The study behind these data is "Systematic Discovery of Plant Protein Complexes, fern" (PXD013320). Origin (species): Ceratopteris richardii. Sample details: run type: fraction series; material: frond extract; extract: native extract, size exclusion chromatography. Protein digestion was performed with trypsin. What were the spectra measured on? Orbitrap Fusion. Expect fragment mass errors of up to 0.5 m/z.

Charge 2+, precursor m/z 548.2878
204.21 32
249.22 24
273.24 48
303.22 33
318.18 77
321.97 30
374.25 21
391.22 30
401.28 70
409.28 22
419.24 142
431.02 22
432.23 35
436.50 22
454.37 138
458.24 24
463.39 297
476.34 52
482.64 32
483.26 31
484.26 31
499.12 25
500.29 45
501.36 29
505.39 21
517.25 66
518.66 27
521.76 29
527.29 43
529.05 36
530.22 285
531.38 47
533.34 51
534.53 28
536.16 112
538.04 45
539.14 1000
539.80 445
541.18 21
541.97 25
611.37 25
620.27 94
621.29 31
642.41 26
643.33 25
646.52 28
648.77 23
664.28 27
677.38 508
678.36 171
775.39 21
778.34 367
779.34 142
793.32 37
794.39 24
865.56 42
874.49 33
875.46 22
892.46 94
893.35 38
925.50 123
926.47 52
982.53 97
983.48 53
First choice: LGFTGSTEVGK (near certain, 99%)
PTMs: none | Elemental formula: C48H78N12O17 | Calculated mass: 1094.5608 Da | Precursor error: +0.2 ppm | Matched intensity: 69% | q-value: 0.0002 | Protein: Aldehyde dehydrogenase domain-containing protein (KP509_24G037200, A0A8T2RW41) | Position in protein: 244-254 | Precursor neutral mass: 1094.561 Da | Residues the ladder does not order: G10-K11
Annotated peaks: 539.14 is p-H2O 2+, 677.38 is y7, 778.34 is y8, 463.39 is y9 2+, 678.36 is y7 M+1, 419.24 is b4, 779.34 is y8 M+1, 454.37 is y9-H2O 2+, 925.50 is y9, 982.53 is y10, 620.27 is y6, 892.46 is b9, 318.18 is b3, 401.28 is b4-H2O, 983.48 is y10 M+1, 926.47 is y9 M+1, 476.34 is b5, 533.34 is y5, 893.35 is b9 M+1, 793.32 is b8, 432.23 is y4, 303.22 is y3, 874.49 is b9-H2O, 204.21 is y2, 621.29 is y6 M+1, 391.22 is a4, 664.28 is b7, 458.24 is b5-H2O, 794.39 is b8 M+1, 875.46 is b9-H2O M+1, 775.39 is b8-H2O